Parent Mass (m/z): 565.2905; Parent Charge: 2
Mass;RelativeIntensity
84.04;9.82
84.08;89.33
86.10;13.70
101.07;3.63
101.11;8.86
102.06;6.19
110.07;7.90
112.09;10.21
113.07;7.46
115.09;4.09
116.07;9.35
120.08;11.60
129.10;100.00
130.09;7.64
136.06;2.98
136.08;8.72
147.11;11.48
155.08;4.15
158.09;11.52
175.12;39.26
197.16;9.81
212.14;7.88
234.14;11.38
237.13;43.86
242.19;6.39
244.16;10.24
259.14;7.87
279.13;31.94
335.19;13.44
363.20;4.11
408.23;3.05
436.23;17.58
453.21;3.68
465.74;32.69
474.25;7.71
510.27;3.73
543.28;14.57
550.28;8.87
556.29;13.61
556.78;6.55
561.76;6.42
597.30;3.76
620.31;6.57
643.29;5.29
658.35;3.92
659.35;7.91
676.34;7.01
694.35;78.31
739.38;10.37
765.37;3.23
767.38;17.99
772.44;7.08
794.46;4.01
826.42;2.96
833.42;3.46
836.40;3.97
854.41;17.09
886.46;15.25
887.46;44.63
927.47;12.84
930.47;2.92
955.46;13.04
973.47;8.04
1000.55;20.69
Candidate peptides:
- [Gln->pyro-Glu]-QAPRPSFSTR (confidence 99%)
PTMs: cyclisation to pyroglutamate on the N-terminus | Elemental formula: C49H76N16O15 | Explained intensity: 39% | Backbone bonds with an ion: 7 of 9 | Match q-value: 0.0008 | Neutral mass: 1128.566 Da | Residues the ladder does not order: Q1-A2, P3-R4
Annotated peaks: 694.35 -> y6 | 175.12 -> y1 | 465.74 -> y8-NH3²⁺ | 767.38 -> b7 | 436.23 -> b4 | 854.41 -> b8 | 556.29 -> precursor-H2O²⁺ | 955.46 -> b9 | 927.47 -> a9 | 120.08 -> imm. F | 158.09 -> y1-NH3 | 739.38 -> a7 | 112.09 -> imm. R-NH3 | 84.04 -> a1 | 259.14 -> y2-NH3 | 474.25 -> y8²⁺ | 676.34 -> y6-H2O | 620.31 -> b6 | 556.78 -> precursor-NH3²⁺ | 155.08 -> a2 | 363.20 -> y3 | 836.40 -> b8-H2O | 597.30 -> y5 | 510.27 -> y4 | 101.07 -> imm. Q | 833.42 -> y7-NH3 | 408.23 -> a4 | 826.42 -> a8 | 930.47 -> y8-NH3

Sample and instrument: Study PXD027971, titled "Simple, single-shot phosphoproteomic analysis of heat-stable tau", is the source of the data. Organisms in this study: Macaca mulatta and Rattus norvegicus. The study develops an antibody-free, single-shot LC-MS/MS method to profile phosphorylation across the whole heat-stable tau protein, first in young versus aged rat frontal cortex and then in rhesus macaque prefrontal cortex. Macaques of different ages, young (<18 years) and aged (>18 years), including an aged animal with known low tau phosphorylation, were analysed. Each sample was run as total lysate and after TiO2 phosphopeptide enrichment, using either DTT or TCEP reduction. Digest: trypsin. The data come from Q Exactive.